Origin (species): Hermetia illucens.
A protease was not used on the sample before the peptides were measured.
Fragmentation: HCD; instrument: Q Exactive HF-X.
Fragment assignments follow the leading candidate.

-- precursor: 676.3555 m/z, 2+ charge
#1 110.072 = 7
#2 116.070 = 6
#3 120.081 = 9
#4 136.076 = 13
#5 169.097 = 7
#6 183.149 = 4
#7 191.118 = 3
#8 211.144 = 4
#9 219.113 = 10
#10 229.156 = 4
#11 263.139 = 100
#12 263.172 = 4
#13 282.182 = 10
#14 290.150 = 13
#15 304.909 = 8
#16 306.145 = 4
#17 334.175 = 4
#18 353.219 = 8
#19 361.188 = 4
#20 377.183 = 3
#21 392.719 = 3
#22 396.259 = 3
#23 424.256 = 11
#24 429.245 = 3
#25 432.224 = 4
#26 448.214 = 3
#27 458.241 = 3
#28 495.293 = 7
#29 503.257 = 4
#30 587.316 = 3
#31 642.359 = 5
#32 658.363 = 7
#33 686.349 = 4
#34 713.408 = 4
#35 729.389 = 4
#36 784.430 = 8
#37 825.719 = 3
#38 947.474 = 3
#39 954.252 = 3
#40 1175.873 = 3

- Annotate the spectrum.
  120.08 (immonium F); 136.08 (immonium Y); 169.10 (int(AP)); 183.15 (int(PL-CO)); 191.12 (a2); 211.14 (int(PL)); 219.11 (b2); 263.14 (y2); 282.18 (int(APL)); 290.15 (b3); 306.15 (int(AAY)); 334.18 (y3); 353.22 (int(AAPL)); 361.19 (b4); 377.18 (int(AAAY)); 424.26 (int(PLAAA)); 458.24 (b5); 587.32 (int(PLAAAY)); 642.36 (b7); 784.43 (b9)

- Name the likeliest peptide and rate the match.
  FAAAPLAAAYAAPF [very high, 99%]

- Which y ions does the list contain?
  y2 and y3.

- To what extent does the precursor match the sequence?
  Referenced to the computed m/z of 676.3559, the error is -0.6 ppm.

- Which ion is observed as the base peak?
  m/z 263.139 is due to y2, that is, the last 2 residues (PF), charge 1+.